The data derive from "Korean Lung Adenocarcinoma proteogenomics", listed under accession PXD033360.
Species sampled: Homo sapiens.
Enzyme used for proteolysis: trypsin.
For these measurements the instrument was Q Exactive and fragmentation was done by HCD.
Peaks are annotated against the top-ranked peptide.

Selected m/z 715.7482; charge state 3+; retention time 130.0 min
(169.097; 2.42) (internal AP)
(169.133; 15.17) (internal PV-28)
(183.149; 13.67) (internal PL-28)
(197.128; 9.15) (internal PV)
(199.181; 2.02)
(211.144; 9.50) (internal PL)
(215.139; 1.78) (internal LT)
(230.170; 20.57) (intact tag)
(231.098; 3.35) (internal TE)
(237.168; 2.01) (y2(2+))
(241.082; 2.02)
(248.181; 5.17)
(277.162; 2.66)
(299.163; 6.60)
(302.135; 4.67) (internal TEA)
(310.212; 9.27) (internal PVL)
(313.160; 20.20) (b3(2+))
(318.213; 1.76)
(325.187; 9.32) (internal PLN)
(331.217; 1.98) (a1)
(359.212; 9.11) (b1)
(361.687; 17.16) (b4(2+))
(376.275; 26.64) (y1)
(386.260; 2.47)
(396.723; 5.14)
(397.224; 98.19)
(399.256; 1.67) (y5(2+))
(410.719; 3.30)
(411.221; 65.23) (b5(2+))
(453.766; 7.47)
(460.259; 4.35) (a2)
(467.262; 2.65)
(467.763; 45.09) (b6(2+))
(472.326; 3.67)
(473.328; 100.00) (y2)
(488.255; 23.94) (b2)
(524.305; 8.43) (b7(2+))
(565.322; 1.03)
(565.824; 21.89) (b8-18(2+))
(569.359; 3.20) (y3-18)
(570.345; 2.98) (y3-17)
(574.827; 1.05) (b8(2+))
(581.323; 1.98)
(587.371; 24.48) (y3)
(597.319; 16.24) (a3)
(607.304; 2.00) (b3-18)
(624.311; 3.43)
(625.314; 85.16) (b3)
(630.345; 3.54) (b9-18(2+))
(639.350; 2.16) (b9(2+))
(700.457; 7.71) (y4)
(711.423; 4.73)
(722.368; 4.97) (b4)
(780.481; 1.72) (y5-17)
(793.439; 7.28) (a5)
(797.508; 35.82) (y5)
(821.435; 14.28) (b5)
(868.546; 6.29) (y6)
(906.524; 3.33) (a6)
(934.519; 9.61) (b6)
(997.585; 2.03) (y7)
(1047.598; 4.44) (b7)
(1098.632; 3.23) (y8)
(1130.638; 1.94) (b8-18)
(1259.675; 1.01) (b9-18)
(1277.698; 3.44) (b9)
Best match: [+229.1629]-EEHPVLLTEAPLNPK[+229.1629]
Chance of being right: 99%
PTMs: a TMT 6/10/11-plex tag on the N-terminus and a TMT 6/10/11-plex tag on K15; Theoretical neutral mass: 2144.2247 Da; Mass error: -0.9 ppm; Matched intensity: 82%; Bond coverage: 14 of 14; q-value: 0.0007; Precursor neutral mass: 2144.223 Da; Peptide ends: one end was not made by the enzyme; Residues whose order the peaks leave open: none